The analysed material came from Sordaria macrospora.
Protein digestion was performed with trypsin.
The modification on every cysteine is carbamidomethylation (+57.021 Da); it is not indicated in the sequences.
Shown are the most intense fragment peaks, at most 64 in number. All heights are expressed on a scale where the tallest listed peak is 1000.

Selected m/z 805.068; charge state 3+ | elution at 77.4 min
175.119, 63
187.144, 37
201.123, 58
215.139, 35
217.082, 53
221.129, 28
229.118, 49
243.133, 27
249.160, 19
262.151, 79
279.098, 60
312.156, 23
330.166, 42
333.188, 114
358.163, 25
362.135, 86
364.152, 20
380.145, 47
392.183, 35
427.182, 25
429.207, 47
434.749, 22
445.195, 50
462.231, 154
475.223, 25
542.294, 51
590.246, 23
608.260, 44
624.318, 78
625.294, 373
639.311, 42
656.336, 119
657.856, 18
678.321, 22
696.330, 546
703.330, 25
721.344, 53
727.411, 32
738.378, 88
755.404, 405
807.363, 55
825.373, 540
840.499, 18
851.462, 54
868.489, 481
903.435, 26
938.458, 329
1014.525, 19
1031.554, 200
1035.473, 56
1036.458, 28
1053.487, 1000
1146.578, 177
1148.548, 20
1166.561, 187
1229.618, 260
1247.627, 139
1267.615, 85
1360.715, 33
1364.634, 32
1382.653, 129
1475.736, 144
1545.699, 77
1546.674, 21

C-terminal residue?
That is arginine (R).

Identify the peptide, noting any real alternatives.
1) KANDLNVLYDTIDLEAYEASR (prob. 99%)

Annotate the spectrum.
1053.487: y9, 696.330: y6, 825.373: y7, 868.489: b8, 755.404: b7, 625.294: y5, 938.458: y8, 1229.618: b11-H2O, 1031.554: b9, 1166.561: y10, 1146.578: b10, 462.231: y4, 1475.736: b13, 1247.627: b11, 1382.653: y12, 656.336: b6, 333.188: y3, 738.378: b13²⁺, 362.135: int YDT-H2O, 1267.615: y11, 262.151: y2, 624.318: b11²⁺, 1545.699: y13, 175.119: y1, 279.098: int YD, 201.123: int DL-CO, 1035.473: y9-H2O, 807.363: y7-H2O, 851.462: b8-NH3, 217.082: int DT, 542.294: b5, 445.195: int DTID, 229.118: int DL, 380.145: int YDT, 429.207: b4, 639.311: b6-NH3, 330.166: int DTI, 187.144: int TI-CO, 215.139: int TI, 392.183: int LYD, 1360.715: b12, 727.411: a7, 1364.634: y12-H2O, 1036.458: y9-NH3, 243.133: int LE, 358.163: int DLE, 312.156: int DTI-H2O, 678.321: y6-H2O, 434.749: b8²⁺, 364.152: int EAY, 1148.548: y10-H2O, 1014.525: b9-NH3, 840.499: a8

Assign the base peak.
The m/z 1053.487 peak is y9, meaning the last 9 residues (DLEAYEASR), charge 1+.

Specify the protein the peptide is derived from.
CRAL-TRIO domain-containing protein (SMACR_03012, A0A8S8ZM19), residues 86 to 106.